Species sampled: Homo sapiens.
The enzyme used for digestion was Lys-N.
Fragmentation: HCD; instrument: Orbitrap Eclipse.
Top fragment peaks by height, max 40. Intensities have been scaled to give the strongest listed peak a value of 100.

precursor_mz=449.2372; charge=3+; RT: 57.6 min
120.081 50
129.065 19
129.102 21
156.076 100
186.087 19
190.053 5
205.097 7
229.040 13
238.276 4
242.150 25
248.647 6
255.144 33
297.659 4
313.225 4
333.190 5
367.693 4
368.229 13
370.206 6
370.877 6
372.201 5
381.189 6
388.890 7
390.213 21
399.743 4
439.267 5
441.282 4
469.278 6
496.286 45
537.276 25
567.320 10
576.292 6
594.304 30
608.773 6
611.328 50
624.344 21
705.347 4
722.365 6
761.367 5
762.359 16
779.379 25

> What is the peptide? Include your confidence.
{"KGFGFGQGAGALVH": "firm, 99%"}

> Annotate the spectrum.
{"156.076": "y(1)+", "255.144": "y(2)+", "368.229": "y(3)+", "439.267": "y(4)+", "496.286": "y(5)+", "248.647": "y(5)++", "567.320": "y(6)+", "624.344": "y(7)+", "333.190": "b(3)+", "390.213": "b(4)+", "537.276": "b(5)+", "594.304": "b(6)+", "297.659": "b(6)++", "722.365": "b(7)+", "779.379": "b(8)+", "372.201": "b(4)-H2O+", "576.292": "b(6)-H2O+", "705.347": "b(7)-NH3+", "761.367": "b(8)-H2O+", "762.359": "b(8)-NH3+", "381.189": "b(8)-H2O++", "129.065": "int. GA", "186.087": "int. GQ", "205.097": "int. GF", "242.150": "int. GAL", "120.081": "Imm-F"}

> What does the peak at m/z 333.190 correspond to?
That peak, m/z 333.190, is b(3)+: the first 3 residues (KGF), charge 1+.

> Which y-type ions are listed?
y1, y2, y3, y4, y5, y6 and y7.